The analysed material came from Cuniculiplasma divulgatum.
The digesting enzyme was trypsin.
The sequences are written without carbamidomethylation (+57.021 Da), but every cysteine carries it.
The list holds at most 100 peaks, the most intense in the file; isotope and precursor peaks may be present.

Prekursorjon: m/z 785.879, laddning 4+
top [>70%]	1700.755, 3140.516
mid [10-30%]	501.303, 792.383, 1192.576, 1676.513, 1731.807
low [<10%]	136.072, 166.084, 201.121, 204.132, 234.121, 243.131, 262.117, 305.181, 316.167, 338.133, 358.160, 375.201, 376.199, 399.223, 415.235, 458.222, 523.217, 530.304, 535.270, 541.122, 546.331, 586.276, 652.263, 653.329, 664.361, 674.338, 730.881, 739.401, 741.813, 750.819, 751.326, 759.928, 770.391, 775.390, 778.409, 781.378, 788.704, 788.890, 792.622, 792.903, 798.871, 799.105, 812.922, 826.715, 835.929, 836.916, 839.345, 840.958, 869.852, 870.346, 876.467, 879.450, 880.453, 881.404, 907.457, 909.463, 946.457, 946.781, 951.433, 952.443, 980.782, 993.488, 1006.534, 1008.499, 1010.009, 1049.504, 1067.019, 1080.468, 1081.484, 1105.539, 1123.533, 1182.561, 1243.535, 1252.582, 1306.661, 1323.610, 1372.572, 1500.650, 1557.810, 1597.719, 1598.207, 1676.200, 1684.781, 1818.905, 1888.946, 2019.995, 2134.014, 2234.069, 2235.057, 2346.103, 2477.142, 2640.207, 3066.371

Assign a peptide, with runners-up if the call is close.
1. LEDLDYKPKPIDENFAEDTENYPVTGK	0.99

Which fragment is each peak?
y2 204.13; b2 243.13; y3 305.18; b3 358.16; y5 501.30; b5 586.28; y6 664.36; b13-NH3(2+) 770.39; y7 778.41; parent-H2O(4+) 781.38; b14(2+) 835.93; y8 907.46; b15(2+) 909.46; y9 1008.50; b18(2+) 1067.02; y10-H2O 1105.54; y10 1123.53; y11 1252.58; y12 1323.61; b16 1888.95; b19 2234.07; b19 isotope 2235.06; b20-NH3 2346.10; b21 2477.14; b22 2640.21; parent 3140.52

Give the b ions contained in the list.
b2, b3, b5, b14, b15, b16, b18, b19, b21 and b22.

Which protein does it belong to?
Zinc-containing ferredoxin (CPM_0273, A0A1N5SNY9), residues 4 to 30.

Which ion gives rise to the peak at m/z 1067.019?
What appears at m/z 1067.019 is b18(2+), namely the first 18 residues (LEDLDYKPKPIDENFAED), charge 2+.